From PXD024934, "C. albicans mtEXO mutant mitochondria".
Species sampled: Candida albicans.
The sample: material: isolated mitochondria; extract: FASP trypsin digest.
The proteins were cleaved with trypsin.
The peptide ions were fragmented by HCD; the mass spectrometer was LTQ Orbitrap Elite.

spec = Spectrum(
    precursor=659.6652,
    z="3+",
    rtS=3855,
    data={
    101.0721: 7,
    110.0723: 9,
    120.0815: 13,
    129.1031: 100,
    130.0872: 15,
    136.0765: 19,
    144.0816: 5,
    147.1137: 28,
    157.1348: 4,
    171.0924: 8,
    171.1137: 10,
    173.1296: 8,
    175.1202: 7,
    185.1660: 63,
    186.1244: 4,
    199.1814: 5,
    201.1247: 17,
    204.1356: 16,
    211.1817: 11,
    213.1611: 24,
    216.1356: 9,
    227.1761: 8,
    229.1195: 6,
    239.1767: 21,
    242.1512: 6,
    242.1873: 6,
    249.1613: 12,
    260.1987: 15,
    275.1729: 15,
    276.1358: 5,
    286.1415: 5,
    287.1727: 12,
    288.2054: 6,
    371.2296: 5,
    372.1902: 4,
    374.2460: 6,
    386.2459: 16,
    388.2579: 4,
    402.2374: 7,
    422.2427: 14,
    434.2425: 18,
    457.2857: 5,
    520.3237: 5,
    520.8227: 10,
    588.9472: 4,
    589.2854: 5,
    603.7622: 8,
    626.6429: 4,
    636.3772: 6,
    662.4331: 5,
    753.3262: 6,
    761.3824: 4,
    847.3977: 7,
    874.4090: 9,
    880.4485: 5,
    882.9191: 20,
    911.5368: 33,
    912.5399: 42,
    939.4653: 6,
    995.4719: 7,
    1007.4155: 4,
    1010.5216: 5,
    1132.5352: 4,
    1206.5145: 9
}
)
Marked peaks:
mz,ion
147.11,y1
260.20,y2
388.26,y3
636.38,y5
880.45,y7
995.47,y8
1132.54,y9
761.38,y12^2
847.40,y14^2
882.92,y15^2
588.95,y15^3
939.47,y16^2
626.64,y16^3
213.16,b2
129.10,y1-18
130.09,y1-17
242.19,y2-18
371.23,y3-17
874.41,y15-17^2
185.17,a2
242.15,int. LAG
372.19,int. AGDK
101.07,immonium Q
110.07,immonium H
120.08,immonium F
589.29,y15^3+i
Possible sequences:
  VLAGDKFNHDEDTFQLK | firm, 99%
Mods: none
Calculated mass: 1975.9640 Da
Error: +5.0 ppm
Share of listed intensity explained: 48%
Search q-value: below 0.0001
From protein: Small ribosomal subunit protein mS35 (CAALFM_C103280WA, Q5AI30)
Residues: 201-217
Protein's organism: Candida albicans
Measured neutral mass: 1975.974 Da